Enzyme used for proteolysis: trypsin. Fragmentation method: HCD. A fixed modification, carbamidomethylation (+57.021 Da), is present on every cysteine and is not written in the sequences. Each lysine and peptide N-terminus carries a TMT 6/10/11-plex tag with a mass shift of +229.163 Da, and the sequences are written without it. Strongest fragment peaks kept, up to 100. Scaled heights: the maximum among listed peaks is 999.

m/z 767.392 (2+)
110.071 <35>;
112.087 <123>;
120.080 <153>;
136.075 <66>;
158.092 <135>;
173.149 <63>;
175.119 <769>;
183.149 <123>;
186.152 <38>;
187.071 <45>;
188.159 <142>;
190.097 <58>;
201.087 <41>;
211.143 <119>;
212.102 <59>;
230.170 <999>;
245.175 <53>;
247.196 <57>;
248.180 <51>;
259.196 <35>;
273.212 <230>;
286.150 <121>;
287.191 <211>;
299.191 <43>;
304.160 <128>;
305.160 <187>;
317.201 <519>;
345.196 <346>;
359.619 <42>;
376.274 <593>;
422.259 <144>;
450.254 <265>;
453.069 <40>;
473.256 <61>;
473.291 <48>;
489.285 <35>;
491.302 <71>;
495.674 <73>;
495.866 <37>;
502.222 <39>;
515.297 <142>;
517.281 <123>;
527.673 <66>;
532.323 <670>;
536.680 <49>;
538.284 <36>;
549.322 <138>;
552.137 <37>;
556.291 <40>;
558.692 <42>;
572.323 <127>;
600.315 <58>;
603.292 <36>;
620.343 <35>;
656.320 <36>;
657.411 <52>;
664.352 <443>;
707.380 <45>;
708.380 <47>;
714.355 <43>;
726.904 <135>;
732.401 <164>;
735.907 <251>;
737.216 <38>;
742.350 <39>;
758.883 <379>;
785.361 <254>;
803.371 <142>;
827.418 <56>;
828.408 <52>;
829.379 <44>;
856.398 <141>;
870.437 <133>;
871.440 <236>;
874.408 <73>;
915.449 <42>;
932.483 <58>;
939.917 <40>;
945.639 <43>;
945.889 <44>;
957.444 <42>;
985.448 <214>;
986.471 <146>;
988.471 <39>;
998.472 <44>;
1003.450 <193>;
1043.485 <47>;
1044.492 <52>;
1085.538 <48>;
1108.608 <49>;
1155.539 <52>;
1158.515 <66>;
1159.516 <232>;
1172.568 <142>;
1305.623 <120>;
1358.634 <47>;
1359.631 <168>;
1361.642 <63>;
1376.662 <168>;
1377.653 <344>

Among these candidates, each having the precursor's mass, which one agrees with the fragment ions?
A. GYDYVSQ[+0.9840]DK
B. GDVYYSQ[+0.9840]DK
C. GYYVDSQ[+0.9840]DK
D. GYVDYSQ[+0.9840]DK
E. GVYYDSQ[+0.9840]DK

Chosen: D (GYVDYSQ[+0.9840]DK).

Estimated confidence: 99%
Annotated peaks: {"y1": 376.274, "y2": 491.302, "y3": 620.343, "y4": 707.380, "y5": 870.437, "b1": 287.191, "b2": 450.254, "b3": 549.322, "b4": 664.352, "b5": 827.418, "b7": 1043.485, "b8": 1158.515, "y2-18": 473.291, "a1": 259.196, "a2": 422.259, "parent-17^2": 758.883, "Y immonium": 136.075, "intact tag": 230.170, "b7 M+1": 1044.492}